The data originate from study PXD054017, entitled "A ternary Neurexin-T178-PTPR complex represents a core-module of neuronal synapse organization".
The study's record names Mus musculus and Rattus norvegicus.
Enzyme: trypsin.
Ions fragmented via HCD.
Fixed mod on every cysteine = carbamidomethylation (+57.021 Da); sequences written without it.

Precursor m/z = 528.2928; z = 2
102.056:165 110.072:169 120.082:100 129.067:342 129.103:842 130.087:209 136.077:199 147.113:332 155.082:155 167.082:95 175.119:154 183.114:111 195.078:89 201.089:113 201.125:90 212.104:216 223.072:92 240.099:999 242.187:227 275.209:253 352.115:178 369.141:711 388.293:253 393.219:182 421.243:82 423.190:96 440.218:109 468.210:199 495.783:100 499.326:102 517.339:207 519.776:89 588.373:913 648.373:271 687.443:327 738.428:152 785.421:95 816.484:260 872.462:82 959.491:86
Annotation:
- 102.06: imm E
- 129.10: y1-H2O
- 130.09: y1-NH3
- 147.11: y1
- 201.09: int. AE
- 212.10: a2
- 223.07: b2-NH3
- 240.10: b2
- 242.19: int. LK
- 275.21: y2
- 352.12: b3-NH3
- 369.14: b3
- 388.29: y3
- 440.22: a4
- 468.21: b4
- 499.33: y4-H2O
- 517.34: y4
- 519.78: precursor-NH3++
- 588.37: y5
- 687.44: y6
- 816.48: y7
Candidate: (pyro)-EQEVAELKK
Certainty: likely, 75%
Neutral mass: 1054.571 Da